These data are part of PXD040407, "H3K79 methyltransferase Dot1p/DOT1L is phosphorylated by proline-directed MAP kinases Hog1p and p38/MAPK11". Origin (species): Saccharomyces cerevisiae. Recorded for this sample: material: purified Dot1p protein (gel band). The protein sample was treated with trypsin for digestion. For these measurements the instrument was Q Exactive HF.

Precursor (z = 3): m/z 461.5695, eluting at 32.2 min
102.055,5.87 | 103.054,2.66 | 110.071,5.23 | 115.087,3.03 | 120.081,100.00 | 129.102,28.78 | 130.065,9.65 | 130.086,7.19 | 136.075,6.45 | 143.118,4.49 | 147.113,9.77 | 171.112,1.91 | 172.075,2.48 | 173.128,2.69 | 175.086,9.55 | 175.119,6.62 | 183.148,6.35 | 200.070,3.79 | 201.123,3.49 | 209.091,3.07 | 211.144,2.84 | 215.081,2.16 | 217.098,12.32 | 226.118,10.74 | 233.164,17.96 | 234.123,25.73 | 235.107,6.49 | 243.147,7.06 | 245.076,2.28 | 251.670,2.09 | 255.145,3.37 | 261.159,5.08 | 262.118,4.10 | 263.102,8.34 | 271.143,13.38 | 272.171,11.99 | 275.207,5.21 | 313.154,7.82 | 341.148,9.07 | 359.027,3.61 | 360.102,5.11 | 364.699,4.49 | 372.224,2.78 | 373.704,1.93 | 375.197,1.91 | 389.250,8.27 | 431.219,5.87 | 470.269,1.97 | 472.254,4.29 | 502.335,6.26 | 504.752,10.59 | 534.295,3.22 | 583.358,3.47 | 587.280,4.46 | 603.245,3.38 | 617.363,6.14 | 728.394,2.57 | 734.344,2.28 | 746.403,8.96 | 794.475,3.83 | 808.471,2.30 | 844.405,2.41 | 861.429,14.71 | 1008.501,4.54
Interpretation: NFLFDEDLNKK [near certain, 99%]
Error: -0.8 ppm; Matched intensity: 64%; Backbone bonds with an ion: 9 of 10; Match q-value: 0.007; From protein: Histone-lysine N-methyltransferase, H3 lysine-79 specific (DOT1, Q04089); Measured neutral mass: 1381.687 Da; Specificity: one end was not made by the enzyme; Stretches of unproven order: N1-F2
Annotated peaks: {"147.113": "y1", "275.207": "y2", "389.250": "y3", "502.335": "y4", "251.670": "y4++", "617.363": "y5", "746.403": "y6", "373.704": "y6++", "861.429": "y7", "431.219": "y7++", "1008.501": "y8", "504.752": "y8++", "262.118": "b2", "129.102": "y1-H2O", "130.086": "y1-NH3", "372.224": "y3-NH3", "728.394": "y6-H2O", "364.699": "y6-H2O++", "844.405": "y7-NH3", "234.123": "a2", "233.164": "int FL-CO", "235.107": "int FD-CO", "243.147": "int NK", "245.076": "int DE", "261.159": "int FL", "263.102": "int FD", "360.102": "int DED", "102.055": "immonium E", "120.081": "immonium F"}